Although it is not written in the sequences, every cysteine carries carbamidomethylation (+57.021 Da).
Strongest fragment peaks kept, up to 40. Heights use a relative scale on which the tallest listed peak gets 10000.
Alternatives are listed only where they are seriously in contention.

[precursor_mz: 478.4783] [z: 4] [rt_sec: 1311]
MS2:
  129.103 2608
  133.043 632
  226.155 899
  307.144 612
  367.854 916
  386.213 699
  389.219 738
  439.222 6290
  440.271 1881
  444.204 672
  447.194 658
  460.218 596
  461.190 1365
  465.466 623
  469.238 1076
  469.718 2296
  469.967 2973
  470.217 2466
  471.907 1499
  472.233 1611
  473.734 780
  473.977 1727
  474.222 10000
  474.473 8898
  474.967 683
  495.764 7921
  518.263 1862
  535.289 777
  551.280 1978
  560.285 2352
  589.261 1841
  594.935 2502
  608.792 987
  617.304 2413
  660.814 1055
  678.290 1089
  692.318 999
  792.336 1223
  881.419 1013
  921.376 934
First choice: KPYECNELGKTFHCK
Estimated confidence: high, 99%
Lower-ranked matches: none found
Formula: C83H127N23O25S2
Error: +1.4 ppm
Explained intensity: 73%
Neutral mass: 1909.884 Da
Residues whose order the peaks leave open: G9-K10, C14-K15
Fragment ions: y(2) (307.144), y(3) (444.204), y(5) (692.318), y(7)++ (439.222), y(8)++ (495.764), y(9)++ (560.285), y(10)++ (617.304), y(14)+++ (594.935), b(2) (226.155), b(3) (389.219), b(4) (518.263), b(5) (678.290), b(6) (792.336), b(7) (921.376), b(7)++ (461.190), b(11)++ (660.814), y(1)-H2O (129.103), y(9)-H2O++ (551.280), y(10)-NH3++ (608.792), precursor-H2O++++ (473.977), precursor-NH3++++ (474.222), imm C(cam) (133.043), precursor-NH3++++ isotope (474.473)

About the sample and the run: Sample details: run type: standard. The fragmentation method was HCD. Origin: chemical peptide synthesis.